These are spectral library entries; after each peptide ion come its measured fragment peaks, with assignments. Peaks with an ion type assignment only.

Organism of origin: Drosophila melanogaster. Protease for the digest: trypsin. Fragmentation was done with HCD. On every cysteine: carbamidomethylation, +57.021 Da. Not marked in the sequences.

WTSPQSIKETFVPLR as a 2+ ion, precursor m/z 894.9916
101.07:26 [Imm-Q]
120.08:19 [Imm-F]
159.09:39 [Imm-W]
175.12:52 [y(1)]
226.12:23 [int PQ]
270.12:28 [b(2)-H2O]
313.15:26 [int SPQ]
368.23:19 [y(3)-NH3]
385.26:71 [y(3)]
707.91:64 [y(12)(2+)]
732.44:55 [y(6)]
751.43:41 [y(13)(2+)]
861.49:65 [y(7)]
989.58:100 [y(8)]
1102.67:35 [y(9)]
1189.69:50 [y(10)]
1300.75:56 [y(11)-NH3]
1414.80:57 [y(12)]
1501.83:20 [y(13)]
Probability: 0.99

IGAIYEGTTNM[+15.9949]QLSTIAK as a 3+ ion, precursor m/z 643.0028
101.07:18 [Imm-Q]
102.06:10 [Imm-E]
104.05:30 [Imm-M]
129.10:58 [y(1)-H2O]
130.09:23 [y(1)-NH3]
136.08:87 [Imm-Y]
143.12:19 [a(2)]
147.11:39 [y(1)]
171.11:53 [b(2)]
200.14:18 [y(2)-H2O]
218.15:26 [y(2)]
242.15:100 [b(3)]
327.24:36 [a(4)]
355.24:17 [b(4)]
432.28:12 [y(4)]
519.32:50 [y(5)]
632.40:77 [y(6)]
742.44:15 [y(7)-H2O]
743.43:16 [y(7)-NH3]
760.46:34 [y(7)]
Probability: 0.99

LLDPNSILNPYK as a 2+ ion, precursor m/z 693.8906
129.10:15 [y(1)-H2O]
130.09:11 [y(1)-NH3]
136.08:14 [Imm-Y]
147.11:21 [y(1)]
199.18:100 [a(2)]
227.18:40 [b(2)]
299.14:7 [int PNS]
310.18:7 [y(2)]
341.22:7 [int ILN]
342.20:24 [b(3)]
407.23:39 [y(3)]
412.22:7 [int PNSI]
504.25:9 [y(4)-NH3]
521.27:25 [y(4)]
523.29:16 [y(9)(2+)]
622.32:8 [b(6)-H2O]
634.36:31 [y(5)]
639.35:13 [int PNSILN]
640.34:7 [b(6)]
747.44:11 [y(6)]
834.48:25 [y(7)]
948.52:23 [y(8)]
1045.57:74 [y(9)]
1160.60:39 [y(10)]
Probability: 0.99

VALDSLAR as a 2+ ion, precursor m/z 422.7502
112.09:1 [Imm-R-NH3]
143.12:58 [a(2)]
157.11:1 [y(1)-H2O]
157.13:9 [int AL-CO]
158.09:2 [y(1)-NH3]
171.11:47 [b(2)]
173.13:8 [int SL-CO]
175.12:14 [y(1)]
183.11:2 [int SL-H2O]
185.13:4 [int AL]
201.12:6 [int SL]
229.12:5 [int LD]
229.13:5 [y(2)-NH3]
246.16:5 [y(2)]
284.20:1 [b(3)]
298.14:2 [int LDS-H2O]
300.16:3 [int ALD]
316.15:4 [int LDS]
328.69:1 [y(6)-H2O(2+)]
342.21:1 [y(3)-NH3]
359.24:5 [y(3)]
387.19:3 [int ALDS]
428.26:1 [y(4)-H2O]
446.27:61 [y(4)]
543.29:3 [y(5)-H2O]
544.27:2 [y(5)-NH3]
561.30:67 [y(5)]
656.37:3 [y(6)-H2O]
657.36:2 [y(6)-NH3]
674.39:100 [y(6)]
727.41:1 [y(7)-H2O]
745.42:64 [y(7)]
Probability: 0.99

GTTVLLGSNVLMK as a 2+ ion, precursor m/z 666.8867
104.05:7 [Imm-M]
129.10:48 [y(1)-H2O]
130.09:15 [y(1)-NH3]
147.11:24 [y(1)]
242.11:47 [b(3)-H2O]
260.13:9 [b(3)]
278.15:19 [y(2)]
331.20:9 [a(4)]
341.18:35 [b(4)-H2O]
358.17:10 [int GSNV]
359.19:15 [b(4)]
391.24:18 [y(3)]
454.27:13 [b(5)-H2O]
490.31:6 [y(4)]
604.35:6 [y(5)]
691.38:14 [y(6)]
748.41:100 [y(7)]
861.49:64 [y(8)]
974.58:56 [y(9)]
Probability: 0.99